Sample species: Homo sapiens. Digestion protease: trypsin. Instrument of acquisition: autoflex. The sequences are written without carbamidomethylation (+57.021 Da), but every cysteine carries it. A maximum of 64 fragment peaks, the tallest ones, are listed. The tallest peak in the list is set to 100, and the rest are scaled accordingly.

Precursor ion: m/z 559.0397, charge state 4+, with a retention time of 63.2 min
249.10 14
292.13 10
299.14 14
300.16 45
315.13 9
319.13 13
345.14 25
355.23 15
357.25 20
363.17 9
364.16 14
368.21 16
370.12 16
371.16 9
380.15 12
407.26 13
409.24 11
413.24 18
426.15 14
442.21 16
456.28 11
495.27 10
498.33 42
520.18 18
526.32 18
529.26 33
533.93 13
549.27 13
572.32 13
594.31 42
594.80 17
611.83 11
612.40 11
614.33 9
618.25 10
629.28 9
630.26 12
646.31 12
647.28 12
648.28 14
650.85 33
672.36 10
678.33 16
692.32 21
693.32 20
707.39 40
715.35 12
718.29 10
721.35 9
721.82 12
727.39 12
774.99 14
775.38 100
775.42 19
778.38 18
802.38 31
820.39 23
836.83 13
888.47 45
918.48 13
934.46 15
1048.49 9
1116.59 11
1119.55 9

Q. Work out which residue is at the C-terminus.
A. Lysine, i.e. K.

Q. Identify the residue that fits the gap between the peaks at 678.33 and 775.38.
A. The peaks are 97.05 apart, matching proline (P) with residue mass 97.05.

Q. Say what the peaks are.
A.
678.33 y5
775.38 y6 +P
888.47 y7 +I
594.31 y10²⁺ +ADI
650.85 y11²⁺ +L
707.39 y12²⁺ +L
529.26 b5
692.32 b6 +Y
820.39 b7 +Q
802.38 b7-H2O
300.16 internal LAD
345.14 internal QSE
355.23 internal QLL
629.28 internal PEHHQ

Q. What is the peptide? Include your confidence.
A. LAQSEYQLLADIIPEHHQK - 0.99

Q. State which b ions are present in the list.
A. b5, b6 and b7.